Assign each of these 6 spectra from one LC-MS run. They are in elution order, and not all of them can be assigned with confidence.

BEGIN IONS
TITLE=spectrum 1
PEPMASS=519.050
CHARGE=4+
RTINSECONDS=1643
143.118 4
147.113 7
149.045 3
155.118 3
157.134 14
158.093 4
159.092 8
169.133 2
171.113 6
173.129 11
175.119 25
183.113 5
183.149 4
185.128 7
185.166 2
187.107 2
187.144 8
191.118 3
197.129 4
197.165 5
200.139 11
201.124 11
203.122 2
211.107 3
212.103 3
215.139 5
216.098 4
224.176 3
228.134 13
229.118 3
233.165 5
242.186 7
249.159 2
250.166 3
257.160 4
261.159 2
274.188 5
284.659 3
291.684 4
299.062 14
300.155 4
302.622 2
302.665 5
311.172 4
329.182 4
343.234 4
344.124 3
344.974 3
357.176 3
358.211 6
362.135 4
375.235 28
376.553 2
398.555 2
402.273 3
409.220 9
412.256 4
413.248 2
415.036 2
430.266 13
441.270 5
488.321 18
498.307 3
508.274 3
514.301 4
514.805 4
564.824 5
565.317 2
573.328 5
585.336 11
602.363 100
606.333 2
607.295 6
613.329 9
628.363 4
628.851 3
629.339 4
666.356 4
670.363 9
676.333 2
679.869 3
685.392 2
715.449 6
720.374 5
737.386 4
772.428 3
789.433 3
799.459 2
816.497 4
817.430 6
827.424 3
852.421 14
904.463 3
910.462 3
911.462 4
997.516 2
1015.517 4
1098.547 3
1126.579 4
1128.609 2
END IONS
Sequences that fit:
- KITSPTGSKDLQTINITVR as its M+1 isotope (0.99)
Formula: C89H158N26O30; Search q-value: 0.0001
Labelled peaks: 175.119 -> y1 +R, 274.188 -> y2 +V, 375.235 -> y3 +T, 488.321 -> y4 +I, 602.363 -> y5 +N, 715.449 -> y6 +I, 816.497 -> y7 +T, 242.186 -> b2 +KI, 343.234 -> b3 +T, 430.266 -> b4 +S, 628.363 -> b6 +PT, 685.392 -> b7 +G, 772.428 -> b8 +S, 508.274 -> b10(2+) +KD, 564.824 -> b11(2+) +L, 628.851 -> b12(2+) +Q, 158.093 -> y1-NH3, 257.160 -> y2-NH3, 358.211 -> y3-NH3, 585.336 -> y5-NH3, 799.459 -> y7-NH3, 224.176 -> b2-H2O, 412.256 -> b4-H2O, 670.363 -> b13-H2O(2+), 402.273 -> a4, 514.301 -> parent-H2O(4+), 173.129 -> int(TV-CO), 183.113 -> int(TV-H2O), 187.144 -> int(IT-CO), 197.129 -> int(IT-H2O), 200.139 -> int(IN-CO), 201.124 -> int(TV), 215.139 -> int(IT), 228.134 -> int(IN), 229.118 -> int(DL), 311.172 -> int(TIN-H2O), 329.182 -> int(TIN), 357.176 -> int(DLQ)

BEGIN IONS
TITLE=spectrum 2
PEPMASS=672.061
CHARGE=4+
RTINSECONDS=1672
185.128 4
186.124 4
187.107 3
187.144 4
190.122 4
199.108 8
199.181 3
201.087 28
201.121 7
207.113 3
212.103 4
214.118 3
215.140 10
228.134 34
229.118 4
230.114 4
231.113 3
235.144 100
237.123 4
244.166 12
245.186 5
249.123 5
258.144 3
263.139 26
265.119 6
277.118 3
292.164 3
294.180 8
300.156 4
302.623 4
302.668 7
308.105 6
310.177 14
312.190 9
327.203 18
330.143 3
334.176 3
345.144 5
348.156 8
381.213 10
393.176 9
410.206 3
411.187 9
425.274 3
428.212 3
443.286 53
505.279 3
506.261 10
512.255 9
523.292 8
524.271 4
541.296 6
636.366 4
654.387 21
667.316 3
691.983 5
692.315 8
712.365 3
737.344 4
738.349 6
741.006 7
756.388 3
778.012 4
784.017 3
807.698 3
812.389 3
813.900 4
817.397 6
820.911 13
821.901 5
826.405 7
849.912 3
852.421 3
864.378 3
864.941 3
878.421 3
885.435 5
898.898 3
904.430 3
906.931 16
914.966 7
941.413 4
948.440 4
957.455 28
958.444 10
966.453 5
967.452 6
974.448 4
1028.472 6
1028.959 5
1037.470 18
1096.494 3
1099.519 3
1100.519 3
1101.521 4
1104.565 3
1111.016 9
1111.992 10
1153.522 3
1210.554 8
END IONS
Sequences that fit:
- YVAEFC(cam)TGDERKQASDNSLMAYK as its M+2 isotope (0.99)
Formula: C114H175N31O40S2; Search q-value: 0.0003
Labelled peaks: 310.177 -> y2 +YK, 381.213 -> y3 +A, 512.255 -> y4 +M, 712.365 -> y6 +SL, 826.405 -> y7 +N, 1028.472 -> y9 +SD, 1099.519 -> y10 +A, 756.388 -> y13(2+) +RKQ, 820.911 -> y14(2+) +E, 878.421 -> y15(2+) +D, 906.931 -> y16(2+) +G, 957.455 -> y17(2+) +T, 1037.470 -> y18(2+) +C(cam), 691.983 -> y18(3+), 741.006 -> y19(3+) +F, 784.017 -> y20(3+) +E, 807.698 -> y21(3+) +A, 263.139 -> b2 +YV, 334.176 -> b3 +A, 292.164 -> y2-H2O, 812.389 -> y14-NH3(2+), 1028.959 -> y18-NH3(2+), 235.144 -> a2, 300.156 -> int(VAE), 330.143 -> int(AEF-H2O), 348.156 -> int(AEF), 692.315 -> y18(3+) isotope, 1100.519 -> y10 isotope, 1101.521 -> y10 2nd isotope

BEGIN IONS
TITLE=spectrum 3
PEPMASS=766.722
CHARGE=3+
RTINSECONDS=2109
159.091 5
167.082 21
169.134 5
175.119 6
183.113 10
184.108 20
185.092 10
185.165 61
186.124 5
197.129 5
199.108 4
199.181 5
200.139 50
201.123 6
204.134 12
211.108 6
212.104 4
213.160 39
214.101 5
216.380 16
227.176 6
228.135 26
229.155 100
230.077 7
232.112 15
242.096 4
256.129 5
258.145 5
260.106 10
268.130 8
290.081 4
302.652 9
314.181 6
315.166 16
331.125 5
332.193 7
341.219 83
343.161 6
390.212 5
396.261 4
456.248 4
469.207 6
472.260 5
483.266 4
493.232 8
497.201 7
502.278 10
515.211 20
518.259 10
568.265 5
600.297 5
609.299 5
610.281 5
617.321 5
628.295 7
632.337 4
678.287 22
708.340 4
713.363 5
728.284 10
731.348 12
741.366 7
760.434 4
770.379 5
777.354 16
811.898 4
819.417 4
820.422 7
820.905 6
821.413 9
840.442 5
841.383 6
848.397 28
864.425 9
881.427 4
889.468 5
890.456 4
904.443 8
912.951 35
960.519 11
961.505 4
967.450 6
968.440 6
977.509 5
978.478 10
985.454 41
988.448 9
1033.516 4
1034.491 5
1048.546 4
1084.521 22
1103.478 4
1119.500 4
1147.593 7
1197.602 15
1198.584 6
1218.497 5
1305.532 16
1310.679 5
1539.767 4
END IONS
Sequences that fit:
- LVQMPSTGGDILVHAVC(cam)GEQGK as its M+2 isotope (0.99)
Formula: C97H162N28O32S2; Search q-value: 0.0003
Labelled peaks: 204.134 -> y2 +GK, 332.193 -> y3 +Q, 518.259 -> y5 +GE, 678.287 -> y6 +C(cam), 777.354 -> y7 +V, 848.397 -> y8 +A, 985.454 -> y9 +H, 493.232 -> y9(2+), 1084.521 -> y10 +V, 1197.602 -> y11 +L, 1310.679 -> y12 +I, 713.363 -> y13(2+) +D, 1539.767 -> y15 +GG, 770.379 -> y15(2+), 820.905 -> y16(2+) +T, 864.425 -> y17(2+) +S, 912.951 -> y18(2+) +P, 978.478 -> y19(2+) +M, 213.160 -> b2 +LV, 341.219 -> b3 +Q, 472.260 -> b4 +M, 186.124 -> y2-H2O, 314.181 -> y3-H2O, 315.166 -> y3-NH3, 967.450 -> y9-H2O, 811.898 -> y16-H2O(2+), 904.443 -> y18-NH3(2+), 968.440 -> b10-H2O, 881.427 -> b17-NH3(2+), 185.165 -> a2, 167.082 -> int(PS-H2O), 185.092 -> int(PS), 199.181 -> int(IL-CO), 200.139 -> int(VQ-CO), 227.176 -> int(IL), 228.135 -> int(VQ), 230.077 -> int(GGD), 232.112 -> int(QM-CO), 260.106 -> int(QM), 331.125 -> int(TGGD), 343.161 -> int(PSTG), 515.211 -> int(PSTGGD), 821.413 -> y16(2+) isotope

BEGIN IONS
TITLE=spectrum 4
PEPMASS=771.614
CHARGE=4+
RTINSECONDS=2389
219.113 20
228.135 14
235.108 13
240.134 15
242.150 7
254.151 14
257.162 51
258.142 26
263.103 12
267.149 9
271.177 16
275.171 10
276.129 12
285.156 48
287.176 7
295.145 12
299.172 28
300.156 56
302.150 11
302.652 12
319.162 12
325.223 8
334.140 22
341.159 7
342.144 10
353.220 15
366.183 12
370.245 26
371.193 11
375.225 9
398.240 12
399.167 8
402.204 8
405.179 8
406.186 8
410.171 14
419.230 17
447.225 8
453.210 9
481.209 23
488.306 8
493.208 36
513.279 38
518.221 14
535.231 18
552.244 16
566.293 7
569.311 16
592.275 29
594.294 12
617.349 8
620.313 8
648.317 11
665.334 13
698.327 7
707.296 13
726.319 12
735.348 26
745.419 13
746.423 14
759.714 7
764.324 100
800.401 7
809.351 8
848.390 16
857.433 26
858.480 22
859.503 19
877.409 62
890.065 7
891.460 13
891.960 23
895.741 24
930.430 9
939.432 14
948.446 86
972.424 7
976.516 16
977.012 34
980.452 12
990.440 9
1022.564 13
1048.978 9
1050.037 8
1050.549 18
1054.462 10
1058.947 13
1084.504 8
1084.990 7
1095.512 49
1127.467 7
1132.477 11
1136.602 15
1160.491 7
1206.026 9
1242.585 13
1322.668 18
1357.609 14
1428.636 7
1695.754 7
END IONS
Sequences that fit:
- GGAVLPGFTDAHTYPVWGGDREDDFFQK as its M+1 isotope (0.90)
Formula: C141H196N36O43; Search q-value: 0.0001
Labelled peaks: 275.171 -> y2 +QK, 569.311 -> y4 +FF, 1084.504 -> y8, 1695.754 -> y14, 848.390 -> y14(2+), 980.452 -> y16(2+) +TY, 1048.978 -> y17(2+) +H, 895.741 -> y23(3+), 285.156 -> b4, 398.240 -> b5 +L, 257.162 -> y2-H2O, 258.142 -> y2-NH3, 267.149 -> b4-H2O, 370.245 -> a5

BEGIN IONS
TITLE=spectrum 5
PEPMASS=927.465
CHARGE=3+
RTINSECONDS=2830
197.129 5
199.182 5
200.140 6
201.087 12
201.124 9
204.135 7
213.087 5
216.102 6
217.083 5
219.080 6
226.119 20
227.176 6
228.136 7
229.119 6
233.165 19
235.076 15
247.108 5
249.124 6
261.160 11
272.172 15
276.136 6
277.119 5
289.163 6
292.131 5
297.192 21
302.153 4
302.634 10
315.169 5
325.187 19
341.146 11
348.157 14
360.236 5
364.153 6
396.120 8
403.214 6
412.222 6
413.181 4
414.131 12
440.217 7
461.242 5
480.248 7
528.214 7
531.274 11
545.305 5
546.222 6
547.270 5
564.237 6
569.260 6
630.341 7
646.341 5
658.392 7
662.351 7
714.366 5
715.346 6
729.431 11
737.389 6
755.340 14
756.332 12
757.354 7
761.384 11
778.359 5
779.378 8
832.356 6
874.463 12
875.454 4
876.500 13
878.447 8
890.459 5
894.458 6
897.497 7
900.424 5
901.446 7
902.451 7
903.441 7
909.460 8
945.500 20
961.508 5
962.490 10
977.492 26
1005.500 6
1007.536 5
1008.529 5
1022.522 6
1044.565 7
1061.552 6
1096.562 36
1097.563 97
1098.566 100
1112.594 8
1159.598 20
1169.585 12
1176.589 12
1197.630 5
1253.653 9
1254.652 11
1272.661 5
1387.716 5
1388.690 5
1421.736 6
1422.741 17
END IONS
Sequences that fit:
- TKADFVITEGNYTGIFQVDTVFEGK as its M+1 isotope (0.90)
Formula: C127H191N29O41; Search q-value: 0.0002
Labelled peaks: 204.135 -> y2 +GK, 480.248 -> y4 +FE, 894.458 -> y8, 1022.522 -> y9 +Q, 1169.585 -> y10 +F, 662.351 -> b6, 1176.589 -> b11, 315.169 -> y3-H2O, 778.359 -> y7-NH3, 1005.500 -> y9-NH3, 1422.741 -> y13-H2O

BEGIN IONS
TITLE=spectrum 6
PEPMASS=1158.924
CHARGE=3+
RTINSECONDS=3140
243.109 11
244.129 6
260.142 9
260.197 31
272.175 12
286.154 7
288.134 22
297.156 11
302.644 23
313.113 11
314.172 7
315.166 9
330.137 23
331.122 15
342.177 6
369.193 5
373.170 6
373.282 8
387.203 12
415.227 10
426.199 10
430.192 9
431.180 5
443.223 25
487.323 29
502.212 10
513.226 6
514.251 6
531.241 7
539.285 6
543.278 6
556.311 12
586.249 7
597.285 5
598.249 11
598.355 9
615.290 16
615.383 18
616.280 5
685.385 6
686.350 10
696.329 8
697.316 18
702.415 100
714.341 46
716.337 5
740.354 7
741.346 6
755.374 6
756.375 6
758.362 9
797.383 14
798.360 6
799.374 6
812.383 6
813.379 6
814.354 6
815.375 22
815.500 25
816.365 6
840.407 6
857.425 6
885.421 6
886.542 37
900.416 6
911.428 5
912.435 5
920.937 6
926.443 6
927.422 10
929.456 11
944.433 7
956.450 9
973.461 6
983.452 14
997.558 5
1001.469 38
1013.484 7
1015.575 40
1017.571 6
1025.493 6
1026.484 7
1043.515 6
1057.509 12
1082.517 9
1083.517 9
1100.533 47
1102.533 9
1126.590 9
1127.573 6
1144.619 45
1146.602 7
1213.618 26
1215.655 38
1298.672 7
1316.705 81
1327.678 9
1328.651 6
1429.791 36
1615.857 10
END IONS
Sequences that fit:
- KDENQVTWVLNSLDNTWITAEEAISQNILK as its M+2 isotope (0.75)
- KDENQVTWVLN(deam)SLDNTWITAEEAISQNILK as its M+1 isotope (0.15)
- KDENQVTWVLNSLDN(deam)TWITAEEAISQNILK as its M+1 isotope (0.05)
Either deamidation, or the instrument picked a heavier isotope.
Labelled peaks, assuming the first: 260.197 -> y2 +LK, 373.282 -> y3 +I, 487.323 -> y4 +N, 615.383 -> y5 +Q, 702.415 -> y6 +S, 815.500 -> y7 +I, 886.542 -> y8 +A, 1015.575 -> y9 +E, 1144.619 -> y10 +E, 1215.655 -> y11 +A, 1316.705 -> y12 +T, 1429.791 -> y13 +I, 1615.857 -> y14 +W, 244.129 -> b2 +KD, 373.170 -> b3 +E, 714.341 -> b6 +NQV, 1001.469 -> b8 +TW, 1100.533 -> b9 +V, 1213.618 -> b10 +L, 1327.678 -> b11 +N, 929.456 -> b16(2+), 598.355 -> y5-NH3, 685.385 -> y6-NH3, 997.558 -> y9-H2O, 598.249 -> b5-NH3, 696.329 -> b6-H2O, 697.316 -> b6-NH3, 797.383 -> b7-H2O, 798.360 -> b7-NH3, 983.452 -> b8-H2O, 1082.517 -> b9-H2O, 1083.517 -> b9-NH3, 920.937 -> b16-NH3(2+), 1013.484 -> b17-H2O(2+), 686.350 -> a6, 243.109 -> int(NQ), 286.154 -> int(WV), 288.134 -> int(TW), 297.156 -> int(LNS-H2O), 313.113 -> int(DNT-H2O), 314.172 -> int(EAI), 315.166 -> int(LNS), 331.122 -> int(DNT), 342.177 -> int(NQV), 369.193 -> int(VTW-H2O), 387.203 -> int(VTW), 430.192 -> int(NSLD), 431.180 -> int(TAEE), 443.223 -> int(NQVT)

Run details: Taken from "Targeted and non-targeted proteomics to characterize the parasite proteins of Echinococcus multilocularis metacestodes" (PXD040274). Origin (species): Echinococcus multilocularis. Experimental condition: material: metacestode vesicle tissue; method: nanoLC C18, Q Exactive, data-dependent label-free. Enzyme: trypsin. The fragmentation method was HCD.